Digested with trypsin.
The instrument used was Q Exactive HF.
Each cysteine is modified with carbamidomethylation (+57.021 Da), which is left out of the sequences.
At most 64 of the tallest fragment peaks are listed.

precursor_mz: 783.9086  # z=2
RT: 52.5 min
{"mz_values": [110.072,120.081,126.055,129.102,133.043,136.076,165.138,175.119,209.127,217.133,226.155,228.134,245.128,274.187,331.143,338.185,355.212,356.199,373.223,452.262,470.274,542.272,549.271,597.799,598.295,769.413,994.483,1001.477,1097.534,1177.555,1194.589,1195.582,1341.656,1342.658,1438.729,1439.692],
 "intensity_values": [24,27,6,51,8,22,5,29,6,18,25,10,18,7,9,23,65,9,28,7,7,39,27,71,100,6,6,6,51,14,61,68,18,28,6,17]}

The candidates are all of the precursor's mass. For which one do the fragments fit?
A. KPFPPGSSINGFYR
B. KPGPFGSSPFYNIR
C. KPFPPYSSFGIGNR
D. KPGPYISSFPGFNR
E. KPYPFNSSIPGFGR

A fits best.

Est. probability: 99%
Fragment assignments:
120.08 → Imm-F
136.08 → Imm-Y
175.12 → y(1)
209.13 → b(2)-NH3
217.13 → internal PF-CO
226.16 → b(2)
228.13 → internal IN
245.13 → internal PF
338.19 → y(2)
355.21 → b(3)-H2O
356.20 → b(7)++
373.22 → b(3)
452.26 → b(4)-H2O
470.27 → b(4)
542.27 → y(4)
549.27 → y(10)++
597.80 → y(11)++
1097.53 → y(10)
1177.56 → y(11)-NH3
1194.59 → y(11)
1195.58 → y(11) iso1
1341.66 → y(12)
1342.66 → y(12) iso1